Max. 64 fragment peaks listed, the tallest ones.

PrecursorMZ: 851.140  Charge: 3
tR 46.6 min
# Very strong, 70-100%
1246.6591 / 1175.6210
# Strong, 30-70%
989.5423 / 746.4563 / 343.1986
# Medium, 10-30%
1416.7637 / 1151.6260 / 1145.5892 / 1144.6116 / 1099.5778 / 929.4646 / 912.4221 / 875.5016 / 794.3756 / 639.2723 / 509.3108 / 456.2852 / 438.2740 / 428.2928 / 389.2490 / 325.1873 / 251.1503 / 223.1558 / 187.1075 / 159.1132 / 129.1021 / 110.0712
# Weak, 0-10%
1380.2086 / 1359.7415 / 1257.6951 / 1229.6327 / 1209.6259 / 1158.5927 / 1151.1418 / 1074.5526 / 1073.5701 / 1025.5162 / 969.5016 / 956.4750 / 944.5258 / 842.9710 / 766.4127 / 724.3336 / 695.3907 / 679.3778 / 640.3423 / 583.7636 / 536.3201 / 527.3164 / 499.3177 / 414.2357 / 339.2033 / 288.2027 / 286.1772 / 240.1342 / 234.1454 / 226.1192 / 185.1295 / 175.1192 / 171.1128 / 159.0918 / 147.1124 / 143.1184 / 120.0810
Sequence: HIFIEKPITNTLAEAEELIELK (fairly confident, 90%)
PTMs: none; Theoretical neutral mass: 2550.3945 Da; Share of listed intensity explained: 15%; Bond coverage: 7 of 21; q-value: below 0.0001; From protein: Oxidoreductase domain protein (Celly_3276, F0RF76); Species: Cellulophaga lytica
Ion assignments: y1 +K (147.1124), y8 (944.5258), y9 +E (1073.5701), y10 +A (1144.6116), y11 +L (1257.6951), y20²⁺ (1151.1418), b2 +HI (251.1503), b5 +FIE (640.3423), y1-H2O (129.1021), b12-H2O²⁺ (695.3907), a2 (223.1558), Imm-H (110.0712), Imm-F (120.0810)
Likely also present: SVVGIAWNEPIFTLR, 2+, precursor 851.47. Ions: y1 (175.1192), b2 (187.1075), b3 (286.1772), y2 (288.2027), b4 (343.1986), y3 (389.2490), b6 (527.3164), y4 (536.3201), y6 (746.4563), y7 (875.5016), y8 (989.5423), y9 (1175.6210), y10 (1246.6591), y11 (1359.7415), y12 (1416.7637)

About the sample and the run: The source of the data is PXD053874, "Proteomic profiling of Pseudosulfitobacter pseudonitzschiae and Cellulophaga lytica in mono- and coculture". The study's record names Cellulophaga lytica and Pseudosulfitobacter pseudonitzschiae. The sample: material: cells from agar colonies; medium: RMAR agar (1.2% agar). Digestion was done with trypsin. MS2 spectra: HCD, acquired on Orbitrap Exploris 480.